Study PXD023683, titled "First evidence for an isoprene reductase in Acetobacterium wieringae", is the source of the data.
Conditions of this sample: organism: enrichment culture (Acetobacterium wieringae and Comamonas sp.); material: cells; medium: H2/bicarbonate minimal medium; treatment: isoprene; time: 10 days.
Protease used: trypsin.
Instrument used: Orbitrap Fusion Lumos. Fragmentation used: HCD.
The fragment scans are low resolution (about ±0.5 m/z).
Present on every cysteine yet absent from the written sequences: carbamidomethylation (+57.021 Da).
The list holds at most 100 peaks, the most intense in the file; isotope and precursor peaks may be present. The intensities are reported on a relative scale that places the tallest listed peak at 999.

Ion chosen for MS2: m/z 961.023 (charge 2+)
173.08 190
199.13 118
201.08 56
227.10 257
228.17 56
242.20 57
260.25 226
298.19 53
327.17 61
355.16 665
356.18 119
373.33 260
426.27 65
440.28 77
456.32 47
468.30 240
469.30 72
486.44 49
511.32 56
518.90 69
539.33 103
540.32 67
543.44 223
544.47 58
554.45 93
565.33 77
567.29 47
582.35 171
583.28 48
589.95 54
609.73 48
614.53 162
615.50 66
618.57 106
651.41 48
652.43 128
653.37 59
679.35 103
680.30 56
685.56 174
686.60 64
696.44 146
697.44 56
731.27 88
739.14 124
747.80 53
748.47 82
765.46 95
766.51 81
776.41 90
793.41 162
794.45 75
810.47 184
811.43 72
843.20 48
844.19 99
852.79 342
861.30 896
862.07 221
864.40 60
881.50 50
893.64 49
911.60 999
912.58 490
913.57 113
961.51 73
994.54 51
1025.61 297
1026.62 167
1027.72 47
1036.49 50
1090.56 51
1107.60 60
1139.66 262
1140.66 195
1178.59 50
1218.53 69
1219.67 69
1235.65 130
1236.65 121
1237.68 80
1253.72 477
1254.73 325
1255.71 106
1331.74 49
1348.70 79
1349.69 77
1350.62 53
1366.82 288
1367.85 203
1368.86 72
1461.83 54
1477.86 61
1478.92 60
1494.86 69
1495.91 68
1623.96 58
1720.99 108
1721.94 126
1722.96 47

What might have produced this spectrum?
TVPEQLNNNPEAAGIILK - 99%

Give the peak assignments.
260.25 y2, 373.33 y3, 486.44 y4, 543.44 y5, 614.53 y6, 685.56 y7, 911.60 y9, 456.32 y9++, 1025.61 y10, 1139.66 y11, 1253.72 y12, 1366.82 y13, 1494.86 y14, 1623.96 y15, 1720.99 y16, 861.30 y16++, 201.08 b2, 298.19 b3, 1107.60 b10, 242.20 y2-H2O, 355.16 y3-H2O, 468.30 y4-H2O, 893.64 y9-H2O, 1235.65 y12-H2O, 618.57 y12-H2O++, 1477.86 y14-NH3, 739.14 y14-H2O++, 651.41 b6-NH3, 765.46 b7-NH3, 1090.56 b10-NH3, 1218.53 b11-H2O, 173.08 a2, 356.18 y3-H2O 13C, 544.47 y5 13C, 615.50 y6 13C, 686.60 y7 13C, 912.58 y9 13C, 1026.62 y10 13C, 1140.66 y11 13C, 1254.73 y12 13C, 1367.85 y13 13C, 1478.92 y14-NH3 13C, 1495.91 y14 13C, 1721.94 y16 13C

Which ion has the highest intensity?
The peak at m/z 911.60 is y9: the last 9 residues (PEAAGIILK), charge 1+.

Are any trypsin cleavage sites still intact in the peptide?
None.

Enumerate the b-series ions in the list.
b2, b3 and b10.